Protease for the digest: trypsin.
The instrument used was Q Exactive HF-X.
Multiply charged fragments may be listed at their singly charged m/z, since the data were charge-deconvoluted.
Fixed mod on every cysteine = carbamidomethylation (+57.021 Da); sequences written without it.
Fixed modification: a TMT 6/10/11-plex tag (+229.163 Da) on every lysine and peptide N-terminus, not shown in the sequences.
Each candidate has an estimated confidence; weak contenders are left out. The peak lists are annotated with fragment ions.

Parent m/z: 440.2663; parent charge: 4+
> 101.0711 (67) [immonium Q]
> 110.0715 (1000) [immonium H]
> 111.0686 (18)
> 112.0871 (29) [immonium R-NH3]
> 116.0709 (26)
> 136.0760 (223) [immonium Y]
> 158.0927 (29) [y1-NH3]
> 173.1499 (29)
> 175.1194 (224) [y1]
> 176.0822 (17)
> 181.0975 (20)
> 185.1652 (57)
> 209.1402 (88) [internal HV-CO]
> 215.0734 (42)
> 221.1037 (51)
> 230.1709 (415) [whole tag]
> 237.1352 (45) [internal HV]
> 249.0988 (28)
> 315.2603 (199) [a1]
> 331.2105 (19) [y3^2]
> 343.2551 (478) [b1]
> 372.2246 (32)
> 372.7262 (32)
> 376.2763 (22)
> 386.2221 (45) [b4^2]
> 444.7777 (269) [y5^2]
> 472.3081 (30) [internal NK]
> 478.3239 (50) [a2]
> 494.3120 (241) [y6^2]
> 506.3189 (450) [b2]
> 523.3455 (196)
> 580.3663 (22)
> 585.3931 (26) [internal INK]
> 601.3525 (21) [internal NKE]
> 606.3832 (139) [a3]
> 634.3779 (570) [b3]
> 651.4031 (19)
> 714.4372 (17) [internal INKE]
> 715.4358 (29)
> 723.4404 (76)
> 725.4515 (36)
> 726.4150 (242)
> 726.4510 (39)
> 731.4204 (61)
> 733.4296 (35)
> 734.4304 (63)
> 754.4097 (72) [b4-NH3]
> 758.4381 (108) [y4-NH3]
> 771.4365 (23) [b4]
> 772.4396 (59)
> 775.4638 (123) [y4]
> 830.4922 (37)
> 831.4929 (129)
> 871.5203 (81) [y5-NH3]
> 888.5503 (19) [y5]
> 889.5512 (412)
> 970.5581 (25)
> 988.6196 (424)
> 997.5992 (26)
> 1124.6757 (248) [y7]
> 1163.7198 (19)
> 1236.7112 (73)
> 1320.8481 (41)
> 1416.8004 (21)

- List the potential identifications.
  - IYQHVINKER (prob. 0.99)

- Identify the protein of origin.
  CTP synthase 2 (CTPS2, Q9NRF8), residues 93 to 102.

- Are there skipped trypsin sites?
  1 skipped, after K8.

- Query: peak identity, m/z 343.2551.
  The signal at m/z 343.2551 is annotated b1: the first residue (I), charge 1+.